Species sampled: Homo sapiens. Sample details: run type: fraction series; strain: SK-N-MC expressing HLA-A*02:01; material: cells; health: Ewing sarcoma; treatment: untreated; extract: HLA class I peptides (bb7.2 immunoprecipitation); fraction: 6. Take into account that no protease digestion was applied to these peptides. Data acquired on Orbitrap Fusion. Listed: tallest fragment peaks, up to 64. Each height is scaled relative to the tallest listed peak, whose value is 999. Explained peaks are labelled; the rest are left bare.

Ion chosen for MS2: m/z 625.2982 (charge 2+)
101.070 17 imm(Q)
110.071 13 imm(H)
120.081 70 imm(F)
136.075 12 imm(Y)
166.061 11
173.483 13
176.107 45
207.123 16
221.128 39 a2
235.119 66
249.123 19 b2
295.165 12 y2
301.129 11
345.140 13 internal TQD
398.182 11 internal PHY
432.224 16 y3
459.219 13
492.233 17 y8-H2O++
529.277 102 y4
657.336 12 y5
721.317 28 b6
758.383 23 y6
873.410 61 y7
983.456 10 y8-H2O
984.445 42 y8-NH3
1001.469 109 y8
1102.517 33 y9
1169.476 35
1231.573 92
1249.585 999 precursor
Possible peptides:
1) FTQDTQPHYI | 99%
Mods: none | Chemical formula: C57H80N14O18 | Intensity explained: 85% | Backbone bonds with an ion: 8 of 9 | Species: Homo sapiens | Measured neutral mass: 1248.582 Da | Residues whose order the peaks leave open: Y9-I10